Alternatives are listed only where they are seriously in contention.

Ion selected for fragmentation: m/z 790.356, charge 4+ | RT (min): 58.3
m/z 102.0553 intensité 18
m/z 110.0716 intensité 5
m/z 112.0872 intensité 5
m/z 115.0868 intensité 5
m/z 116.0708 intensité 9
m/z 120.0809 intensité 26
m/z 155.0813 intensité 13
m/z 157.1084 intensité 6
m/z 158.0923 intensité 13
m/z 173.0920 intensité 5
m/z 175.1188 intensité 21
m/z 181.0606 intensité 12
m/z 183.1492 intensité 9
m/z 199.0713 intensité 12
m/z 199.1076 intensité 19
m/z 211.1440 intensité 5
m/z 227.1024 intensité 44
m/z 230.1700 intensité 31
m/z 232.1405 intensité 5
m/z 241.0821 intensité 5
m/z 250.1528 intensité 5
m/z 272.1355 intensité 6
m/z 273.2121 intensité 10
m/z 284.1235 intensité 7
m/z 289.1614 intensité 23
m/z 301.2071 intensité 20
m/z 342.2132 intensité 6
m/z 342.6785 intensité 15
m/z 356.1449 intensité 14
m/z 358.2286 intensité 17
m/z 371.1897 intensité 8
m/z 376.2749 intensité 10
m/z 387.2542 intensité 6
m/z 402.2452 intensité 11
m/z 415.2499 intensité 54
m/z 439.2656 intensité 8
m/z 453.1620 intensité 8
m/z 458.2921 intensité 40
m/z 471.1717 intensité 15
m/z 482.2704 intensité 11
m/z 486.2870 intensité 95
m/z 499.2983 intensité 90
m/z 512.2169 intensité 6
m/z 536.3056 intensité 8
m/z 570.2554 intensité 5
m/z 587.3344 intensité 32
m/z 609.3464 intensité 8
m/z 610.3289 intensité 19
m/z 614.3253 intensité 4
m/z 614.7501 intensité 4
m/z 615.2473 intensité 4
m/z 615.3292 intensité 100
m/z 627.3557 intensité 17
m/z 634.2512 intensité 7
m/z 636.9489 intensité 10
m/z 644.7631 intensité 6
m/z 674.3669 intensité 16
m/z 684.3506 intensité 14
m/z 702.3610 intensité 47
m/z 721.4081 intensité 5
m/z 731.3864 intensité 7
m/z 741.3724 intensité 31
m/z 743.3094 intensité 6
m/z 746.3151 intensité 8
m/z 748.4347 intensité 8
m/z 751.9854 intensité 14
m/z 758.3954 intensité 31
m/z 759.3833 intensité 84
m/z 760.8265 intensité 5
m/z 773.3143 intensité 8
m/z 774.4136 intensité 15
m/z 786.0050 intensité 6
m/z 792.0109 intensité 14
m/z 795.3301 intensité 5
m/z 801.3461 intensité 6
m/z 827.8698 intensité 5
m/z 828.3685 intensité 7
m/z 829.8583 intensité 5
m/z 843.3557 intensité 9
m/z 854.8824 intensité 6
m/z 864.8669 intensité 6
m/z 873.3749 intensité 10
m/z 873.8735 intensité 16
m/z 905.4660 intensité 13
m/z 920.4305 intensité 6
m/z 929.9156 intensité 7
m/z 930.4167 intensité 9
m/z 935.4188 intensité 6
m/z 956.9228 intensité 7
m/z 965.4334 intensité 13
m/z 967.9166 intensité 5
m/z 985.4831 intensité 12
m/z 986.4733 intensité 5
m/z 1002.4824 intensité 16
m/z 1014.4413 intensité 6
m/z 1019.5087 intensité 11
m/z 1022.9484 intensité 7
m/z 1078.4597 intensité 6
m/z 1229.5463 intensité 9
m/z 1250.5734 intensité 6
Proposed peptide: [TMT6plex]-AGGAESGPEEDALSLGAEAC[Carbamidomethyl]NFMQPLGGR and a calcium ion in place of two protons (+37.947 Da), position not fixed by the fragments
Reliability: fairly high, 90%
From protein: Synaptopodin 2-like protein (Synpo2l, Q8BWB1) | Residues: 662-690 | Taxon: Mus musculus
Ion assignments: 102.0553 = imm(E); 112.0872 = imm(R-NH3); 120.0809 = imm(F); 155.0813 = GP internal; 157.1084 = y1-H2O; 158.0923 = y1-NH3; 175.1188 = y1; 183.1492 = PL-CO internal; 199.1076 = PE-CO internal; 211.1440 = PL internal; 227.1024 = PE internal; 230.1700 = whole tag; 232.1405 = y2; 250.1528 = y5++; 272.1355 = y3-NH3; 273.2121 = a1; 284.1235 = GPE internal; 289.1614 = y3; 301.2071 = b1; 356.1449 = PEE internal; 358.2286 = b2; 371.1897 = y7-NH3++; 387.2542 = a3; 402.2452 = y4; 415.2499 = b3; 458.2921 = a4; 471.1717 = PEED internal; 482.2704 = y5-NH3; 486.2870 = b4; 499.2983 = y5; 587.3344 = a5; 610.3289 = y6-NH3; 615.3292 = b5; 627.3557 = y6; 674.3669 = a6; 684.3506 = b6-H2O; 702.3610 = b6; 731.3864 = a7; 741.3724 = b7-H2O; 758.3954 = y7; 759.3833 = b7; 773.3143 = y14++; 829.8583 = y15++; 864.8669 = y16-NH3++; 873.3749 = y16++; 873.8735 = y16++ isotope; 905.4660 = y8; 929.9156 = y17++; 930.4167 = y17++ isotope; 956.9228 = y18-NH3++; 965.4334 = y18++; 985.4831 = b9; 1002.4824 = y9-NH3; 1014.4413 = y19-NH3++; 1019.5087 = y9; 1022.9484 = y19++; 1078.4597 = y20-H2O++; 1229.5463 = b11; 1250.5734 = y11

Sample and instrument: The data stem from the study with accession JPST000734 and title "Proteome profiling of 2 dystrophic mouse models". The biological material was derived from Mus musculus. The sample: strain: C57BL/6 background; material: tibialis anterior muscle; health: mixed: healthy and Duchenne muscular dystrophy models; time: 16 weeks of age; multiplexed genotypes: wild type, mdx, mdx52 (3 mice each); fraction: IEF fraction 08. Proteolytic enzyme: trypsin. The instrument was Q Exactive, and the fragmentation method was HCD.